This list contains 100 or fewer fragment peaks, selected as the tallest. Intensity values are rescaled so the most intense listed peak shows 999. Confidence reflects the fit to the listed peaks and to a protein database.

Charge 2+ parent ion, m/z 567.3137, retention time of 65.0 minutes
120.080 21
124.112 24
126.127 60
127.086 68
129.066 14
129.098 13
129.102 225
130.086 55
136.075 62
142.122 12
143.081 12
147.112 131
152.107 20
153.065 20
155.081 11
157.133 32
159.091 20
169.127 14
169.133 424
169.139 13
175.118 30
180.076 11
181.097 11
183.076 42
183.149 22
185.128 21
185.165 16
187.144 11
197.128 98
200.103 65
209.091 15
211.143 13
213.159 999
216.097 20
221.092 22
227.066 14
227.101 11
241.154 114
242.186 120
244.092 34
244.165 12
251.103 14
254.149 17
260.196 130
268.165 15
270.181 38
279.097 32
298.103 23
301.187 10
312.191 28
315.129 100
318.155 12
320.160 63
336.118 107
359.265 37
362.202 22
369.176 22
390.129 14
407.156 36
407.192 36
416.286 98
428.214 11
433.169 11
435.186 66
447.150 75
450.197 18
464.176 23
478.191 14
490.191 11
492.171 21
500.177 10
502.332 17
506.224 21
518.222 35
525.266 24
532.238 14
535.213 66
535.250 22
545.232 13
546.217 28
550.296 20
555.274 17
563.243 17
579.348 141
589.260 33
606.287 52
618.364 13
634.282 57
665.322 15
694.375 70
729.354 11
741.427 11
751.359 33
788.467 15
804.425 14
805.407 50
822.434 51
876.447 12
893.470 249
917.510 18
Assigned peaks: y1-H2O (129.102), y1-NH3 (130.086), immonium Y (136.075), y1 (147.112), internal IA-CO (157.133), internal IA (185.128), internal AQ (200.103), a2 (213.159), internal QD-CO (216.097), internal YG (221.092), b2 (241.154), y2-H2O (242.186), internal QD (244.092), internal DY-CO (251.103), y2 (260.196), internal GVL (270.181), internal DY (279.097), b3 (312.191), internal AQD (315.129), internal YGV (320.160), internal DYG (336.118), y3 (359.265), internal QDY (407.156), y4 (416.286), internal IAQD (428.214), internal DYGV (435.186), internal QDYG (464.176), internal AQDY (478.191), b5 (555.274), y5 (579.348), y6 (694.375), y7-H2O (804.425), y7-NH3 (805.407), y7 (822.434), y8-NH3 (876.447), y8 (893.470)
Rank 1: (+26.02)-TIAQDYGVLK
Assignment confidence: 90%
Modified residues: an acetaldehyde adduct on the N-terminus
Calculated mass: 1132.6128 Da
Matched intensity: 63%
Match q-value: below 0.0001
Protein: Peroxiredoxin-1 (PRDX1, Q06830)
Species: Homo sapiens
Observed mass: 1132.613 Da
Order not fixed by the main ion series: T1-I2

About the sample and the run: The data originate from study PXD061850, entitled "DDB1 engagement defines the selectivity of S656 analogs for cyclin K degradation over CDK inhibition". The sample under study is from Homo sapiens. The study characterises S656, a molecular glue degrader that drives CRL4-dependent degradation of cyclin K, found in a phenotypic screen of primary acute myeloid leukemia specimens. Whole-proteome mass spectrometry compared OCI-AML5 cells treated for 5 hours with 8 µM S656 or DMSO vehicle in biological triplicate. Sample details: strain: OCI-AML5; material: cells. Proteins were digested with trypsin. Precursors were fragmented using HCD; instrument: Q Exactive HF.